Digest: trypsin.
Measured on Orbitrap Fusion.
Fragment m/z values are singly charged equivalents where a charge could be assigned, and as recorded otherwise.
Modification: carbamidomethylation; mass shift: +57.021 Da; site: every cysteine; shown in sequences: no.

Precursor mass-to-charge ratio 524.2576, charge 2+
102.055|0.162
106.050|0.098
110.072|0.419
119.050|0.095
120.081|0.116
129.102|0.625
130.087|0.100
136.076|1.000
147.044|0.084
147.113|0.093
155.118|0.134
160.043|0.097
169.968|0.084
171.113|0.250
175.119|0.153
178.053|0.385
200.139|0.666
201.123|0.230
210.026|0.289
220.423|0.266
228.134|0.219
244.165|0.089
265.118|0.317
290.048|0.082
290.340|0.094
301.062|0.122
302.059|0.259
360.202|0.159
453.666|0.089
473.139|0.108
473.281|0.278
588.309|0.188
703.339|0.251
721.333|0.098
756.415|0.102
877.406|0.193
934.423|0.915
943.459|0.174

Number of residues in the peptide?
Residue count: 11.

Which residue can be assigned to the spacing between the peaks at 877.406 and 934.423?
That is a gap of 57.017, so it matches glycine (G) (residue mass 57.021).

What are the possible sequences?
IGSSDDLAGGR (confident)

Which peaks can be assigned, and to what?
mz,ion
934.423,y10
473.281,y5
703.339,y7
171.113,b2
877.406,y9
588.309,y6
360.202,y4
175.119,y1

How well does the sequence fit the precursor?
+1.3 ppm, based on a calculated m/z of 524.2569.

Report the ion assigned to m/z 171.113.
The ion b2 accounts for m/z 171.113: the first 2 residues (IG), charge 1+.